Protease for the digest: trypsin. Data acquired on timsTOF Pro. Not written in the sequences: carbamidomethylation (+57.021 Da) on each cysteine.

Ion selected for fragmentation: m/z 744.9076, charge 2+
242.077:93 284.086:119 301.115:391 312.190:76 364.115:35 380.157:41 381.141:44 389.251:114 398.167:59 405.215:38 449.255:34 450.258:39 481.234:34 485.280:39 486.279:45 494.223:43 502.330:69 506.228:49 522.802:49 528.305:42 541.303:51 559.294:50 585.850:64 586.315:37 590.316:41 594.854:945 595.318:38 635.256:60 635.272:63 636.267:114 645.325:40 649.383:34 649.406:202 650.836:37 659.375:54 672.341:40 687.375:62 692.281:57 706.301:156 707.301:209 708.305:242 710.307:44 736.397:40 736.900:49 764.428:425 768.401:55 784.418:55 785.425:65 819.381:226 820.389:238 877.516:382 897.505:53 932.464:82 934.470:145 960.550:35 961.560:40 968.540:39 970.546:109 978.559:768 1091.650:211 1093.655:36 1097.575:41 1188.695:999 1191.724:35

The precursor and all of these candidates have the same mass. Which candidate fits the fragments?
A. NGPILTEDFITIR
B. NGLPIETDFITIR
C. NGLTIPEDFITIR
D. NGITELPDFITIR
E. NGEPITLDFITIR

The answer is E.

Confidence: 0.99
Ion assignments: 389.251 y3, 502.330 y4, 649.406 y5, 764.428 y6, 877.516 y7, 978.559 y8, 1091.650 y9, 1188.695 y10, 594.854 y10 2+, 659.375 y11 2+, 301.115 b3, 398.167 b4, 960.550 y8-H2O, 585.850 y10-H2O 2+, 284.086 b3-NH3, 380.157 b4-H2O, 381.141 b4-NH3, 494.223 b5-NH3, 736.397 precursor-NH3 2+, 312.190 int PIT, 687.375 int PITLDF, 736.900 precursor-NH3 2+ 13C, 961.560 y8-H2O 13C